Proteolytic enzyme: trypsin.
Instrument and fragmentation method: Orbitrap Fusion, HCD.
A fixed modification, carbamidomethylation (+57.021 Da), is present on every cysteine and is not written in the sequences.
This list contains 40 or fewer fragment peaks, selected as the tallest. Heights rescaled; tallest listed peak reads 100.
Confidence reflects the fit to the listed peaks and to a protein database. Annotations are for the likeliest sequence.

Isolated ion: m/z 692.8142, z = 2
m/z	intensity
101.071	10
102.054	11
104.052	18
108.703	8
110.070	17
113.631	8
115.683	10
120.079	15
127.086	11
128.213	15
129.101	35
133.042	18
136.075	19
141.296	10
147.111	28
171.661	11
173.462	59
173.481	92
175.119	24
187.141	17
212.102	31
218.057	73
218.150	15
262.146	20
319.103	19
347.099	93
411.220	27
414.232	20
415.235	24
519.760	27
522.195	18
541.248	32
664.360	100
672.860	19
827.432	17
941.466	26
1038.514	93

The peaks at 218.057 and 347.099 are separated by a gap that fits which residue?
Gap: 129.042 | Match: glutamate (E) | Residue mass: 129.043

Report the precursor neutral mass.
From (m/z − 1.00728) × 2 we get 1383.614 Da.

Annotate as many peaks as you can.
[(147.111, "y1 +K"), (411.220, "y3 +YT"), (664.360, "y6 +PGV"), (941.466, "y8 +NY"), (1038.514, "y9 +P"), (519.760, "y9++"), (218.057, "b2 +CG"), (347.099, "b3 +E"), (129.101, "y1-H2O"), (133.042, "a1"), (319.103, "a3"), (212.102, "int(PN)"), (102.054, "immonium E"), (136.075, "immonium Y")]

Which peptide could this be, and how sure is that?
* CGEPNYPGVYTK (99%)